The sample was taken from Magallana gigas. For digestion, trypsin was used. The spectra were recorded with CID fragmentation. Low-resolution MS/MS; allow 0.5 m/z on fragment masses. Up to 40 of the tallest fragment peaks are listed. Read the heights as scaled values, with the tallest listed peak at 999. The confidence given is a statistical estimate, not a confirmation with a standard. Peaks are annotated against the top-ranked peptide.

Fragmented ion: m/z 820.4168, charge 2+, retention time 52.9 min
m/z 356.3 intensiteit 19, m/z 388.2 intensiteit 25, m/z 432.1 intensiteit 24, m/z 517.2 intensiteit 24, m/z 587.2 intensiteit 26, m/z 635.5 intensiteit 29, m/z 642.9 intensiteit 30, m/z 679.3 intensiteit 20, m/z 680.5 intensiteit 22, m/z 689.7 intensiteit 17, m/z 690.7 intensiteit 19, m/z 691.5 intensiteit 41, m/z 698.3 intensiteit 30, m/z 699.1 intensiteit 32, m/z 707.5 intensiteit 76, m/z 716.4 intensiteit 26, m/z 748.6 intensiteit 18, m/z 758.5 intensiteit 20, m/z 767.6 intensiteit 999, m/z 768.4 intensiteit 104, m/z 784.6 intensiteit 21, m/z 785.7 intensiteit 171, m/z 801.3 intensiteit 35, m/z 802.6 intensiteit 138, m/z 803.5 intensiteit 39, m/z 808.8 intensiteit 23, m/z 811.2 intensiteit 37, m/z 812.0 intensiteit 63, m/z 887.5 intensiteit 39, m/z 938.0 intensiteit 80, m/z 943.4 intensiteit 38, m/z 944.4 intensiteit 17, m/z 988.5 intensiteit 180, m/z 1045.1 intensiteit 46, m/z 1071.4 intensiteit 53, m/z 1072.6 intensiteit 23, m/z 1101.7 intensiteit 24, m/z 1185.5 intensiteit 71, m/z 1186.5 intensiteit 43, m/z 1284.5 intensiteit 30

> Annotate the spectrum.
y5+ (587.2); y6+ +E (716.4); y8+ +NI (943.4); y10+ +GA (1071.4); y11+ +N (1185.5); y12+ +V (1284.5); y12++ (642.9); y13++ +E (707.5); b3+ +IIE (356.3); b7-H2O+ (679.3); y8+ iso1 (944.4); y10+ iso1 (1072.6); y11+ iso1 (1186.5)

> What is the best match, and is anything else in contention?
IIEVNGANIESESHK
Confidence in the match: 99%

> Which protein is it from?
PDZ domain-containing protein (A0A8W8MQE5), residues 259 to 273; number of other genes with the same peptide: 1.

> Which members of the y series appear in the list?
y5, y6, y8, y10, y11, y12 and y13.

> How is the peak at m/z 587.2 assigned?
Ion: y5+. m/z: 587.2. Corresponds to the last 5 residues (SESHK), charge 1+.